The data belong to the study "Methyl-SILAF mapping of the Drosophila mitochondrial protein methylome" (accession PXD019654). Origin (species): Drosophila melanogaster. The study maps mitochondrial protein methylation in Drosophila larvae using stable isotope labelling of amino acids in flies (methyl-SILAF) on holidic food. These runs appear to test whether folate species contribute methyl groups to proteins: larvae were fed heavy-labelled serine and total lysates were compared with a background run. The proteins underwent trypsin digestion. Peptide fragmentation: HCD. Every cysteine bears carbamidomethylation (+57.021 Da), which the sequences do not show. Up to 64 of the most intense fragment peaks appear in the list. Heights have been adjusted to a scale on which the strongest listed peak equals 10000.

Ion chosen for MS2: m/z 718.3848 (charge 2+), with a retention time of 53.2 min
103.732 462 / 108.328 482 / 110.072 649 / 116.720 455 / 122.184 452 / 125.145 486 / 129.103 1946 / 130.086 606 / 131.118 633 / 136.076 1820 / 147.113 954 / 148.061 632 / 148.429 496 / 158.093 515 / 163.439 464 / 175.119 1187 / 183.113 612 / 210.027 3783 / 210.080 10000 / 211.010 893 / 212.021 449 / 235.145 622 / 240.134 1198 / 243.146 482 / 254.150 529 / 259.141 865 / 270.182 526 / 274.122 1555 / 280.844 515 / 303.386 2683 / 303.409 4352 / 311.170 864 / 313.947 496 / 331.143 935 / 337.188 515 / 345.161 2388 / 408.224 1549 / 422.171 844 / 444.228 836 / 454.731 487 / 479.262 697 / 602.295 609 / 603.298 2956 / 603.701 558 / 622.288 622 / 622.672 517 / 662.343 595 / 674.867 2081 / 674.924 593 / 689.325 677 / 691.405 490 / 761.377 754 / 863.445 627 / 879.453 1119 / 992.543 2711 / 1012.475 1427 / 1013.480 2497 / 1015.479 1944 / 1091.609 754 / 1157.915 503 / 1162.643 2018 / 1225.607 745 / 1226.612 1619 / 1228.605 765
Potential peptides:
1. ICAVIQQSSSSKK: high, 90%
Modified residues: only the fixed ones
Monoisotopic mass: 1434.7501 Da
Mass error: +3.5 ppm
Backbone bonds with an ion: 5 of 12
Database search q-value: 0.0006
Species: Drosophila melanogaster
Residues whose order the peaks leave open: I1-C2, Q6-K12
Annotation: 129.103 (y1-H2O) | 130.086 (y1-NH3) | 147.113 (y1) | 274.122 (b2) | 345.161 (b3) | 444.228 (b4) | 879.453 (y8) | 992.543 (y9) | 1091.609 (y10) | 1162.643 (y11)